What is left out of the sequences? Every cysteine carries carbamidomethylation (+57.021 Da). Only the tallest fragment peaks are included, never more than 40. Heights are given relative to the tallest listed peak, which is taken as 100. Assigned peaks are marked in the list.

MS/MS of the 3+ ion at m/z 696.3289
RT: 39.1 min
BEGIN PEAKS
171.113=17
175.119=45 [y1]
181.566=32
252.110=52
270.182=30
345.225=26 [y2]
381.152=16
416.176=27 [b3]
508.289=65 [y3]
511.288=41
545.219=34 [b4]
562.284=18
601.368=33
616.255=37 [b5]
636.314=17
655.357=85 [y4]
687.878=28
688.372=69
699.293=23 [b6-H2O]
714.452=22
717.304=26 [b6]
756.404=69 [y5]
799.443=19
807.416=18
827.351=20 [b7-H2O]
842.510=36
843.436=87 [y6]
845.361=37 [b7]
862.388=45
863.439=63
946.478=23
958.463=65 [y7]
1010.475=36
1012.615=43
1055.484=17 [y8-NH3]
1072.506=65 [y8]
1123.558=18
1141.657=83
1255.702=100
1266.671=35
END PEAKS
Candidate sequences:
1. MFHEATQK[+42.0106]NDSTFYK[+42.0106]R: 0.90
Mods: acetylation on K8 and acetylation on K15
Calculated monoisotopic mass: 2085.9578 Da
Error: +3.4 ppm
Intensity explained: 45%
Bond coverage: 13 of 15
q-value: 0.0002
Species: Saccharomyces cerevisiae

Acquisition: This sample is of Saccharomyces cerevisiae origin. The study measures how much alanine is wrongly incorporated into yeast proteins when cells express one of 57 alanine tRNAs with altered anticodons. Each strain carries a single-copy plasmid with one tRNA variant under doxycycline induction, and the proteome is analysed by LC-MS/MS to detect substitutions of the codon-specified amino acid by alanine. Recorded for this sample: material: cells; medium: medium lacking leucine and uracil. The protein sample was treated with trypsin for digestion. The spectra come from Orbitrap Eclipse, and fragmentation was by HCD.